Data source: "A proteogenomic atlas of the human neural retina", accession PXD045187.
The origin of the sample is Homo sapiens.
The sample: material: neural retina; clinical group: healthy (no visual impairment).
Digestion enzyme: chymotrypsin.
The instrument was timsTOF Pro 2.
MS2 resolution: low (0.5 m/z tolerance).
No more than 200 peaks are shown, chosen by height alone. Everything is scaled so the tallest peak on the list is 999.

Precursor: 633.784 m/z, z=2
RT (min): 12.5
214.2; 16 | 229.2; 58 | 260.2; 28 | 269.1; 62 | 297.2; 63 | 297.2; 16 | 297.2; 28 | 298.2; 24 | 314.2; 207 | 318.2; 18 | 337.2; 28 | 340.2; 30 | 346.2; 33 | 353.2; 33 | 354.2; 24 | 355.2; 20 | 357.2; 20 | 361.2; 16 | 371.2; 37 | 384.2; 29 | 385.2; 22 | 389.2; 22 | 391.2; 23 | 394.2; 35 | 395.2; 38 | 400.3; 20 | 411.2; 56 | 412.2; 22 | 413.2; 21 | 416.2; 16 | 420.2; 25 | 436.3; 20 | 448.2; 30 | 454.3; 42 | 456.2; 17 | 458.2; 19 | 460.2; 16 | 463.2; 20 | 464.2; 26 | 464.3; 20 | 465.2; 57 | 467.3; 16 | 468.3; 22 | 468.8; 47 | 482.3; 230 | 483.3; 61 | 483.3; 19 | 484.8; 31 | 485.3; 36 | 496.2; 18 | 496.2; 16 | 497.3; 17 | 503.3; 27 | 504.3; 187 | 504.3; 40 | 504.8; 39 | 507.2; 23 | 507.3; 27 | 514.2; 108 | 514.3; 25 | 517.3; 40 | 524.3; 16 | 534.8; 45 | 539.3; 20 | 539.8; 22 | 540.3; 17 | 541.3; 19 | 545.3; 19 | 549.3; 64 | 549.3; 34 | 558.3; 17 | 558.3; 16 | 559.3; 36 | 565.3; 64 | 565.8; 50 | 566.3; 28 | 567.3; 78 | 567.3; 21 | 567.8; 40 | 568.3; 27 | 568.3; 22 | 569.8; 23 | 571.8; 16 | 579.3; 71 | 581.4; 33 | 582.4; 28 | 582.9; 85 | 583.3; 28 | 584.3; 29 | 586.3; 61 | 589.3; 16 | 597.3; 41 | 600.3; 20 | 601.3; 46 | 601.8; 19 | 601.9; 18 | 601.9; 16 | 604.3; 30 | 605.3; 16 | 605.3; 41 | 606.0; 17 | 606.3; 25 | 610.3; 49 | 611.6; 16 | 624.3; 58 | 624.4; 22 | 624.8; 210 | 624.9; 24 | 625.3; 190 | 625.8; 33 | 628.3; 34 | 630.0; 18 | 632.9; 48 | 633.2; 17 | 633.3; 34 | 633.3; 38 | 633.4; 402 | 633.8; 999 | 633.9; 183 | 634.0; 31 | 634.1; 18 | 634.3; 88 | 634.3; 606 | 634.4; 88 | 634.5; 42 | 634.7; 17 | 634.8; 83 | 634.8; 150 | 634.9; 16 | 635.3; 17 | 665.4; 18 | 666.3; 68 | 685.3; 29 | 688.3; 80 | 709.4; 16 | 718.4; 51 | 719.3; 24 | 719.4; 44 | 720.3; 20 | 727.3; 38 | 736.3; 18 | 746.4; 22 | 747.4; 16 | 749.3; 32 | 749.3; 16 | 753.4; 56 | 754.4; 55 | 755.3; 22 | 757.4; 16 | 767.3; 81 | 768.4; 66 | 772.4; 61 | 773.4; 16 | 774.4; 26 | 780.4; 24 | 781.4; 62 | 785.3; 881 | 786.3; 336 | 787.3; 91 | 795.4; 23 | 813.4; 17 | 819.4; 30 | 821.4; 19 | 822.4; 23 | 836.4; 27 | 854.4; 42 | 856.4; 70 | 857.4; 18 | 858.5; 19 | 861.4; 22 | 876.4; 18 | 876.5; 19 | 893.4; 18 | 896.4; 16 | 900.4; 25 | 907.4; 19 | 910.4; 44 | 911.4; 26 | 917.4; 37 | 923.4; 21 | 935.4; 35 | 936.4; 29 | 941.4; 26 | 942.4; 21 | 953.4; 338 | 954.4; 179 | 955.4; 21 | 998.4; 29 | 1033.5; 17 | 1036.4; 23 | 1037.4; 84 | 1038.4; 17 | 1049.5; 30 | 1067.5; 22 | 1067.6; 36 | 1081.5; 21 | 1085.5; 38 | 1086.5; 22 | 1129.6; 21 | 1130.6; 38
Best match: GQQPAPSSTSGSY
Posterior probability: 99%
Other candidates: none
Chemical formula: C52H79N15O22 | Calculated mass: 1265.5524 Da | Intensity explained: 34% | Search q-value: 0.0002 | From protein: RNA-binding protein FUS (FUS, P35637) | Position in protein: 101-113 | Organism: Homo sapiens | Residues whose order the peaks leave open: G1-Q2
Labelled peaks: 269.1 is y2+ | 297.2 is b3-NH3+ | 314.2 is b3+ | 394.2 is b4-NH3+ | 411.2 is b4+ | 412.2 is b4+ M+1 | 454.3 is a5+ | 464.2 is b5-H2O+ | 465.2 is b5-NH3+ | 482.3 is b5+ | 483.3 is b5+ M+1 | 514.2 is y5+ | 579.3 is b6+ | 583.3 is y6-H2O+ | 601.3 is y6+ | 624.8 is parent-H2O++ | 666.3 is b7+ | 688.3 is y7+ | 736.3 is b8-NH3+ | 753.4 is b8+ | 767.3 is y8-H2O+ | 785.3 is y8+ | 786.3 is y8+ M+1 | 836.4 is b9-H2O+ | 854.4 is b9+ | 856.4 is y9+ | 857.4 is y9+ M+1 | 923.4 is b10-H2O+ | 935.4 is y10-H2O+ | 941.4 is b10+ | 953.4 is y10+ | 954.4 is y10+ M+1 | 998.4 is b11+ | 1067.5 is b12-H2O+ | 1081.5 is y11+ | 1085.5 is b12+ | 1086.5 is b12+ M+1